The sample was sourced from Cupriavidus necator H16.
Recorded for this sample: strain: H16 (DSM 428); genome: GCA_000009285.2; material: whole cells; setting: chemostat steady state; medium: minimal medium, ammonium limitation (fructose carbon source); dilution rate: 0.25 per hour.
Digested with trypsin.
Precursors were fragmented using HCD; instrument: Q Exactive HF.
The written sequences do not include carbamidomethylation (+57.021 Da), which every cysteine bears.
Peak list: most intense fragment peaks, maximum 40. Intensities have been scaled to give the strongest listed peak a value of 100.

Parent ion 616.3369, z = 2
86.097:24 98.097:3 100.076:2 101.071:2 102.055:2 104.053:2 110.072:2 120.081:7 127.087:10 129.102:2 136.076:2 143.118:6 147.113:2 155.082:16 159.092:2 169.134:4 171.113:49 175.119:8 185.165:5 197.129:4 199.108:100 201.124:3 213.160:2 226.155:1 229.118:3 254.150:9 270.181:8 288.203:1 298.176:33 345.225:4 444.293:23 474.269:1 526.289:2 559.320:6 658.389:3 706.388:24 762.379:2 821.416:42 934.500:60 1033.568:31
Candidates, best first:
* [Delta:H(2)C(2)]-TAVIDFDVGLR | moderate
Peak annotations: b2+ (199.108), y8+ (934.500), a2+ (171.113), y7+ (821.416), b3+ (298.176), y9+ (1033.568), imm L/I (86.097), y6+ (706.388), y4+ (444.293), y1+ (175.119), a3+ (270.181), imm F (120.081), y5+ (559.320), internal VI-CO (185.165), y3+ (345.225), internal ID (229.118), internal ID-CO (201.124), internal VI (213.160), b5+ (526.289), a1+ (100.076), y2+ (288.203)